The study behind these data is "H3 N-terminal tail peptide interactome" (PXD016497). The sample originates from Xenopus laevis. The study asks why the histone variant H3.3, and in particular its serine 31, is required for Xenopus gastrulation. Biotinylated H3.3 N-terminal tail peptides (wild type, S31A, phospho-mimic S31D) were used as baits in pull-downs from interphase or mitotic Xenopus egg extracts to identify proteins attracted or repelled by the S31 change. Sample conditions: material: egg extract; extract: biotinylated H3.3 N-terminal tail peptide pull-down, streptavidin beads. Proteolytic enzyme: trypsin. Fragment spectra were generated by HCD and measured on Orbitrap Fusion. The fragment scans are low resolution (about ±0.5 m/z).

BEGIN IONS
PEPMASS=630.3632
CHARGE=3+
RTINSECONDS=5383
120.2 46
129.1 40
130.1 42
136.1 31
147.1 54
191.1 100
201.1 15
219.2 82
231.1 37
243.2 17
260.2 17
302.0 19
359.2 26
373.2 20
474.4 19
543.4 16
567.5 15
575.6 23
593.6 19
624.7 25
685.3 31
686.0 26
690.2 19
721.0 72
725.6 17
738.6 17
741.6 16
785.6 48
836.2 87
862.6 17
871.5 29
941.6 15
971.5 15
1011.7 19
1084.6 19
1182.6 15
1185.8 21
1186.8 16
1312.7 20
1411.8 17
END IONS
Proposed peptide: FATEAAITILRIDDVIK (prob. 99%)
Elemental formula: C86H145N21O26
Precursor error: +0.4 ppm
Share of listed intensity explained: 71%
Backbone bonds with an ion: 12 of 16
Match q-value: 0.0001
Residues whose order the peaks leave open: A6-I7, L10-D13
Identified fragments: 147.1: y1 +K, 260.2: y2 +I, 359.2: y3 +V, 474.4: y4 +D, 971.5: y8, 1084.6: y9 +I, 1185.8: y10 +T, 593.6: y10(2+), 685.3: y12(2+) +AI, 721.0: y13(2+) +A, 785.6: y14(2+) +E, 836.2: y15(2+) +T, 871.5: y16(2+) +A, 219.2: b2 +FA, 129.1: y1-H2O, 130.1: y1-NH3, 243.2: y2-NH3, 862.6: y16-H2O(2+), 201.1: b2-H2O, 191.1: a2, 624.7: p-H2O(3+), 120.2: F immonium, 1186.8: y10 isotope